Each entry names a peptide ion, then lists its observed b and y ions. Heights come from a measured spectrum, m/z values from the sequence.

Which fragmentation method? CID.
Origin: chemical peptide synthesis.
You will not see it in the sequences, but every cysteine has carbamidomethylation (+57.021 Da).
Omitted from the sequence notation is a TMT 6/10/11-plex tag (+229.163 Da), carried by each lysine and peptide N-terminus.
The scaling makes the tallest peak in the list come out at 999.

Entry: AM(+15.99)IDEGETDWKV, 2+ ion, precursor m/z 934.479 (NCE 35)
475.344	77	y2
661.423	999	y3
676.354	230	b4
805.396	77	b5
875.940	384	b11 2+
877.498	154	y5
1063.562	154	y7
1192.605	384	y8
1207.535	538	b9
1307.632	77	y9

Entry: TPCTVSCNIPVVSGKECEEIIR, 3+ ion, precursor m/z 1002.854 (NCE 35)
330.190	40	y5 2+
331.218	60	b1
401.287	40	y3
428.271	70	b2
474.726	10	y7 2+
530.330	70	y4
588.301	30	b3
653.355	20	y8 2+
659.372	40	y5
681.866	40	y9 2+
689.349	70	b4
725.382	60	y10 2+
774.916	60	y11 2+
788.417	110	b5
819.403	100	y6
824.451	50	y12 2+
872.977	999	y13 2+
875.449	100	b6
929.519	410	y14 2+
948.445	70	y7
986.540	70	y15 2+
1030.058	20	b15 2+
1035.480	30	b7
1066.556	30	y16 2+
1094.579	80	b16 2+
1110.072	90	y17 2+
1149.523	170	b8
1159.606	50	y18 2+
1174.594	20	b17 2+
1210.130	80	y19 2+
1239.116	30	b18 2+
1262.607	170	b9
1290.145	30	y20 2+
1303.637	80	b19 2+
1305.703	10	y8
1338.672	819	y21 2+
1359.660	50	b10
1362.725	50	y9
1416.721	160	b21 2+
1449.757	120	y10
1458.728	30	b11
1548.825	40	y11
1557.797	20	b12
1744.947	210	y13

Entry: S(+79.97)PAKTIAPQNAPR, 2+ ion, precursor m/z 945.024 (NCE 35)
272.172	20	y2
343.209	20	y3
377.204	30	y7 2+
397.169	110	b1
457.252	70	y4
565.258	40	b3
604.346	20	b7 2+
662.899	20	y10 2+
682.363	260	y6
698.417	80	y11 2+
716.902	50	b9 2+
746.943	999	y12 2+
753.400	170	y7
809.442	170	b11 2+
857.968	110	b12 2+
866.484	230	y8
922.516	300	b4
967.532	170	y9
1136.648	40	b6
1207.685	110	b7
1324.790	60	y10
1395.827	10	y11
1432.797	20	b9
1492.880	230	y12
1546.839	30	b10
1617.877	50	b11
1714.929	30	b12

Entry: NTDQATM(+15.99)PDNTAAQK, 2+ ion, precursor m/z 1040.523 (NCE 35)
344.213	31	b1
376.276	135	y1
445.261	42	b2
488.767	10	y7 2+
504.334	94	y2
560.288	812	b3
575.371	104	y3
646.409	83	y4
688.346	166	b4
747.456	83	y5
759.383	208	b5
860.431	302	b6
861.499	843	y6
976.526	62	y7
1007.467	780	b7
1073.579	999	y8
1219.546	437	b9
1220.614	219	y9
1321.662	125	y10
1333.589	42	b10
1392.699	94	y11
1434.637	42	b11
1505.674	62	b12
1520.758	323	y12
1576.711	73	b13
1635.785	42	y13
1704.770	73	b14
1736.832	21	y14